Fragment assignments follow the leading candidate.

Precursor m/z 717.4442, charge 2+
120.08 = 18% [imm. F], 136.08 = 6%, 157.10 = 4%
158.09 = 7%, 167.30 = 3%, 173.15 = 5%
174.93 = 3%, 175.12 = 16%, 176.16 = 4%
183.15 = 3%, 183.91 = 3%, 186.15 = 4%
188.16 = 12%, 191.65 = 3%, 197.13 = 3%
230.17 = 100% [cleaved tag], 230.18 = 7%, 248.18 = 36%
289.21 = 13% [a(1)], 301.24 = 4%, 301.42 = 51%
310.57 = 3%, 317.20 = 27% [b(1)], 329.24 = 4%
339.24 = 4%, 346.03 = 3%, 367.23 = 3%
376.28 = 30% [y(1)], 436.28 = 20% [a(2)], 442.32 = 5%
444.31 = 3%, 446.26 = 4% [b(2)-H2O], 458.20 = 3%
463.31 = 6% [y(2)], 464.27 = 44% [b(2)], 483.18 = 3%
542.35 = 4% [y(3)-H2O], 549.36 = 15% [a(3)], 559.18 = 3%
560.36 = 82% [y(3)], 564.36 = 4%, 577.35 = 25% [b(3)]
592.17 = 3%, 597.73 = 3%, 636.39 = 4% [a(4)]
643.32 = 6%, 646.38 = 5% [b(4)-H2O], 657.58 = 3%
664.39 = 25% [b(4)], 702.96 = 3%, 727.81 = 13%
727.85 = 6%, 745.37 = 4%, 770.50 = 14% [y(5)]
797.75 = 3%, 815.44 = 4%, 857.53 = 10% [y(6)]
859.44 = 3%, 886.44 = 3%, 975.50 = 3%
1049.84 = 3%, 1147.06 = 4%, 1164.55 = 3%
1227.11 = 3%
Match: [TMT6plex]-SFISPIPSK[TMT6plex]
Certainty: secure, 99%
Molecular formula: C62[13C]8H114N12[15N]2O17
Precursor mass error: +3.0 ppm
Matched intensity: 61%
Bonds covered: 7 of 8
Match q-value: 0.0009
Taxon: Mus musculus
Residues the ladder does not order: P5-I6

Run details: The sample derives from Mus musculus. Conditions of this sample: run type: fraction series; material: hippocampus; time: 12 months of age; extract: RIPA-insoluble fraction (8 M urea, 2% SDS); tmt mix: wild type and N40K transgenic; fraction: 33. Digest: trypsin. Mass spectrometer: Q Exactive HF. Fragmentation method: HCD.